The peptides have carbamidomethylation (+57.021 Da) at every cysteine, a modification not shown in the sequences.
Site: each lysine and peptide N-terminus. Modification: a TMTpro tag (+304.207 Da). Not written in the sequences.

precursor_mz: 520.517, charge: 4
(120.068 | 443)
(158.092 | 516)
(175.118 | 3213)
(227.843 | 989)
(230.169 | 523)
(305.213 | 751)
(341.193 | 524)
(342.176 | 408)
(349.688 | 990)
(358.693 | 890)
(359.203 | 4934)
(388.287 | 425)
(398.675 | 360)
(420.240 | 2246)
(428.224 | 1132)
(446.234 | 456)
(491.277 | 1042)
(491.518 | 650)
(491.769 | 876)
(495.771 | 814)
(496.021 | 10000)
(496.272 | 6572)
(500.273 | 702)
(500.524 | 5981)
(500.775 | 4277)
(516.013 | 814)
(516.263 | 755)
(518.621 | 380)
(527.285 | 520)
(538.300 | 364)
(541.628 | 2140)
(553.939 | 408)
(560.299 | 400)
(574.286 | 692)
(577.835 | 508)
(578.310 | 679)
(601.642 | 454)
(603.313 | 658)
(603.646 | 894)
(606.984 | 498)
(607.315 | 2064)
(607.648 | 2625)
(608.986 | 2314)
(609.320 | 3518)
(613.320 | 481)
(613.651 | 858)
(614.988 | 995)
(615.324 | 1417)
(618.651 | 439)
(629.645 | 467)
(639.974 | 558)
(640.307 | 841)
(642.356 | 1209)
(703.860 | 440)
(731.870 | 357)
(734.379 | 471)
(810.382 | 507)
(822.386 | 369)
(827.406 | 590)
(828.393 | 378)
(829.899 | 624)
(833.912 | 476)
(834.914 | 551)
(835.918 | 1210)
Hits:
  DASSGKENRS(ph)PSR (prob. 90%)
  DASS(ph)GKENRSPSR (prob. 5%)
Too few site-determining ions to place the modification firmly.
PTMs: phosphorylation on S10; Molecular formula: C69[13C]14H142N23[15N]4O32P; Calculated monoisotopic mass: 2078.0403 Da; Matched intensity: 47%; Bond coverage: 8 of 12; Source protein: Serine/threonine-protein kinase PRP4 homolog (PRP4K, Q13523); Position in protein: 332-344; Species: Homo sapiens
Fragment assignments (first sequence): y1 (175.118) | y3 (359.203) | y6++ (398.675) | y12+++ (553.939) | b1 (420.240) | b2 (491.277) | b3 (578.310) | b6++ (577.835) | b7++ (642.356) | b9+++ (518.621) | b10+++ (574.286) | y1-NH3 (158.092) | y3-H2O (341.193) | y3-NH3 (342.176) | y4-H3PO4 (428.224) | y6-H3PO4++ (349.688) | y7-H3PO4 (827.406) | b3-H2O (560.299) | precursor-H3PO4++++ (496.021) | precursor-H2O++++ (516.013) | precursor-NH3++++ (516.263) | tag ion (305.213) | precursor-H3PO4++++ M+1 (496.272)

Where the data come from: Organism: Homo sapiens. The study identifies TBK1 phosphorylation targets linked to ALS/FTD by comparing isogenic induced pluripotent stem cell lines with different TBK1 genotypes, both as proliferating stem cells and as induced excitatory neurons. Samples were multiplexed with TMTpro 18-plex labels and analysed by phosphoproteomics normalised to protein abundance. Sample conditions: method: TMTpro 18-plex, Orbitrap HCD MS2. Proteins were cut into peptides with trypsin. Fragmented by HCD.